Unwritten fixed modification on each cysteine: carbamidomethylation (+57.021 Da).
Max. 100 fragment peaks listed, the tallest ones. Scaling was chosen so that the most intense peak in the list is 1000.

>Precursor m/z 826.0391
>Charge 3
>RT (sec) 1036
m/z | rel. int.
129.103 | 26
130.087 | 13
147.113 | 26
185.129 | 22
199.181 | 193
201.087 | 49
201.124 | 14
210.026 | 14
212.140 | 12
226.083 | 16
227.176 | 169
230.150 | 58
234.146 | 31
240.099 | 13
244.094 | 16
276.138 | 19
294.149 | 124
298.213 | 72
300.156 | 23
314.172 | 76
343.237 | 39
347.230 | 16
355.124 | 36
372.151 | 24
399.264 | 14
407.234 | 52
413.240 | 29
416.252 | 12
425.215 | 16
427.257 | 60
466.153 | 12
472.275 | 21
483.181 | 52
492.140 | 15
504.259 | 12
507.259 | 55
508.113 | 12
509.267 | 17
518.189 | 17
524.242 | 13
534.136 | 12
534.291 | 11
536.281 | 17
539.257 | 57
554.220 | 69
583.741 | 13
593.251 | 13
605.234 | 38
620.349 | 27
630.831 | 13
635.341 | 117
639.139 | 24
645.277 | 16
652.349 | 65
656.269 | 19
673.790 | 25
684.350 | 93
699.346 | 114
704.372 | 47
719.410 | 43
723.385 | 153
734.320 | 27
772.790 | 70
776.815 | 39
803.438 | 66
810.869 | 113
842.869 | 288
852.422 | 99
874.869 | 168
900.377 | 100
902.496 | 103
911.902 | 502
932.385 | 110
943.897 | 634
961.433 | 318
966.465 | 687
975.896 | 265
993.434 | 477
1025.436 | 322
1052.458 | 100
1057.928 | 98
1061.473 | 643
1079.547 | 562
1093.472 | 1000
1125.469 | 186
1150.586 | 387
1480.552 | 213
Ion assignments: y1 +K 147.113; y2 +M[Oxidation] 294.149; y3 +I 407.234; y4 +E 536.281; y5 +Y 699.346; y10²⁺ 645.277; y11²⁺ +G 673.790; y14²⁺ +CEL 874.869; y15²⁺ +D 932.385; y16²⁺ +S 975.896; y17²⁺ +V 1025.436; y19²⁺ +AE 1125.469; b2 +IL 227.176; b3 +A 298.213; b4 +E 427.257; y1-H2O 129.103; y1-NH3 130.087; y2-CH4SO 230.150; y2-H2O 276.138; y3-CH4SO 343.237; y4-CH4SO 472.275; y5-CH4SO 635.341; y14-CH4SO²⁺ 842.869; y16-CH4SO²⁺ 943.897; y17-CH4SO²⁺ 993.434; y19-CH4SO²⁺ 1093.472; a2 199.181; a4 399.264
Plausible peptides:
  ILAEVSDCELGGRDM[Oxidation]DYEIM[Oxidation]K: 99%
Elemental formula: C102H166N26O39S3 | Calculated monoisotopic mass: 2475.0968 Da | Cleavages seen: 13 of 20 | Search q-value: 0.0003 | Taxon: Toxoplasma gondii
Another precursor seems to contribute: ENEQALNEALNYSR [z=2] - b2 244.094; y3 425.215; y4 539.257; y6 723.385; y7 852.422; y8 966.465; y9 1079.547; y10 1150.586

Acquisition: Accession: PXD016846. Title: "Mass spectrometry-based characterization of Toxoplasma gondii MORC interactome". Organisms in this study: Toxoplasma gondii RH and Toxoplasma gondii PRU. The sample: genotype: HA-Flag-tagged MORC, ku80 knockout; material: parasite cell extract, affinity purified eluate gel band; treatment: anti-FLAG pull-down of MORC. The peptides come from proteins digested with trypsin.